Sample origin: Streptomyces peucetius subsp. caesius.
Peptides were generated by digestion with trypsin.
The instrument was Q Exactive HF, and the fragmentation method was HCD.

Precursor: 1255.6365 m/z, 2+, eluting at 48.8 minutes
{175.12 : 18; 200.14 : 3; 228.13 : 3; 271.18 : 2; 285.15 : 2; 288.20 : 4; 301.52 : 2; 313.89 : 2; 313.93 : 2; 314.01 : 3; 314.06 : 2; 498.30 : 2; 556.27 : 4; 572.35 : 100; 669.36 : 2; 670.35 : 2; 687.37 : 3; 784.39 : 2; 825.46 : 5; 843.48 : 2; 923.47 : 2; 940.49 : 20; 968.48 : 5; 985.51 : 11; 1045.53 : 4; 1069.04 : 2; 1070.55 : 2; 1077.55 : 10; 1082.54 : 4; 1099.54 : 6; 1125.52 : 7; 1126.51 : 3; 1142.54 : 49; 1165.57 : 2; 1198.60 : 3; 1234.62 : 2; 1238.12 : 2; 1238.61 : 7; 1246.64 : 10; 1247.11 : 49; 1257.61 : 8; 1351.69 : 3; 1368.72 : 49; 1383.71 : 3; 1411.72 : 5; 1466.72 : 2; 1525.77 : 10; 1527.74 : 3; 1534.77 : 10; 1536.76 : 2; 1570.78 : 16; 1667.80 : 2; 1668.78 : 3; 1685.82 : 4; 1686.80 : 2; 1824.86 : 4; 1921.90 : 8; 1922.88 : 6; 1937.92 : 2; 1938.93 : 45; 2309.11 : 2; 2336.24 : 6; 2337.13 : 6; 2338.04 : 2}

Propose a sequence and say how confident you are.
NIEQAIRDSDLGVNPSNDGNIIR - 99%

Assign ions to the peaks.
y1+ (175.12), a2+ (200.14), b2+ (228.13), y2-NH3+ (271.18), int. GNI (285.15), y2+ (288.20), y4-NH3+ (498.30), b5+ (556.27), y5+ (572.35), b6+ (669.36), y6-NH3+ (670.35), y6+ (687.37), y7-NH3+ (784.39), b7+ (825.46), b8-NH3+ (923.47), b8+ (940.49), y9-NH3+ (968.48), y9+ (985.51), y20-NH3++ (1069.04), y20++ (1077.55), y10-NH3+ (1082.54), y10+ (1099.54), b10-NH3+ (1125.52), b10+ (1142.54), y11+ (1198.60), b11-NH3+ (1238.61), precursor-H2O++ (1246.64), precursor-NH3++ (1247.11), y13-NH3+ (1351.69), y13+ (1368.72), b13+ (1411.72), y14-NH3+ (1466.72), b14+ (1525.77), y15+ (1570.78), y16-H2O+ (1667.80), y16-NH3+ (1668.78), y16+ (1685.82), y17-NH3+ (1824.86), b18-NH3+ (1921.90), b18+ (1938.93)

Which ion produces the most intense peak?
m/z 572.35: y5+, the last 5 residues (GNIIR), charge 1+.

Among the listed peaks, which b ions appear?
b2, b5, b6, b7, b8, b10, b13, b14 and b18.

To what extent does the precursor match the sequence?
The mass error is +2.5 ppm, as the calculated m/z is 1255.6333.